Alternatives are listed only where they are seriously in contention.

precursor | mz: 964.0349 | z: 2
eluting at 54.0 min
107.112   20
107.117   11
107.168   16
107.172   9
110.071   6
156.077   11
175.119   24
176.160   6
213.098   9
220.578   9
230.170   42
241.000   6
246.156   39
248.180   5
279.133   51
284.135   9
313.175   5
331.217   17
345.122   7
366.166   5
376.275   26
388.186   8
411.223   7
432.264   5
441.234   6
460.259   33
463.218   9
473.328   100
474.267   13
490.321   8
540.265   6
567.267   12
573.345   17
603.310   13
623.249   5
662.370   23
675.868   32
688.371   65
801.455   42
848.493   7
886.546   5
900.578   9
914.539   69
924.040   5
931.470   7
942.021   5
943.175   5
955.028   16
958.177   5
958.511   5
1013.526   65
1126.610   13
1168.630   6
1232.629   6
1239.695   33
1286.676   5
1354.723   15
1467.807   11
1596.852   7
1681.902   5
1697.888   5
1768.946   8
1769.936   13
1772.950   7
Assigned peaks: 175.119 y1 +R, 246.156 y2 +A, 474.267 y4 +VE, 603.310 y5 +E, 1013.526 y9, 1126.610 y10 +I, 1239.695 y11 +L, 1354.723 y12 +D, 1467.807 y13 +I, 1596.852 y14 +E, 331.217 b1 +(tmt)-T, 460.259 b2 +E, 573.345 b3 +I, 688.371 b4 +D, 801.455 b5 +L, 914.539 b6 +I, 1681.902 b13, 432.264 a2, 886.546 a6, 955.028 prec-H2O 2+, 411.223 int. PLAE, 540.265 int. PLAEE, 230.170 cleaved tag
Candidates:
1) (tmt)-TEIDLIPLAEEVEAR (99%)
PTMs: a TMT 6/10/11-plex tag on the N-terminus
Precursor error: +2.1 ppm
Intensity explained: 53%
Source protein: 4-hydroxy-3-methylbut-2-en-1-yl diphosphate synthase (flavodoxin) (ispG, A0A6M4XEH2)
Residues: 276-290
Species: Oceanidesulfovibrio marinus
Residues whose order the peaks leave open: P7-E10, V12-E13

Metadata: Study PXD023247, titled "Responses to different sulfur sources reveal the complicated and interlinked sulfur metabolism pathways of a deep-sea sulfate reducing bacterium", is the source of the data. Sampled organism(s): Oceanidesulfovibrio marinus. Conditions of this sample: run type: fraction series; strain: CS1; material: cells. Proteins were proteolysed with trypsin. MS/MS on Q Exactive Plus, fragmentation by HCD.